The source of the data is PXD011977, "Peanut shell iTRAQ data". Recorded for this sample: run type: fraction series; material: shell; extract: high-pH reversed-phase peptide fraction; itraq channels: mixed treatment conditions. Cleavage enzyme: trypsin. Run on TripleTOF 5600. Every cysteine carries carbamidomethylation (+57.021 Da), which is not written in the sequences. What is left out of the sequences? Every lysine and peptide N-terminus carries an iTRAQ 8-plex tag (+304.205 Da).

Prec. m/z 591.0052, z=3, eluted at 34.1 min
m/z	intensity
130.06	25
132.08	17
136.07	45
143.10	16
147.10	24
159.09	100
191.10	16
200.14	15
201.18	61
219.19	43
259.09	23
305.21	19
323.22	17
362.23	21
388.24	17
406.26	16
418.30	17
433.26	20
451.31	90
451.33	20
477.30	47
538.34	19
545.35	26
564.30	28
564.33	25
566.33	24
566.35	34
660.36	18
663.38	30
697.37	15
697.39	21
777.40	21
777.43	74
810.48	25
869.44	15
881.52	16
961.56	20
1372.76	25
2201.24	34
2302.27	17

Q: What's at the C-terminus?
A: Lysine, K.

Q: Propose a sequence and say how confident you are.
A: AGMVNLALMDK
Match confidence: 0.99

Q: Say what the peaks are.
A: 305.21 [intact tag], 433.26 [b2], 451.31 [y1], 564.30 [b3], 566.35 [y2], 663.38 [b4], 697.39 [y3], 777.43 [b5], 810.48 [y4], 881.52 [y5], 961.56 [b7]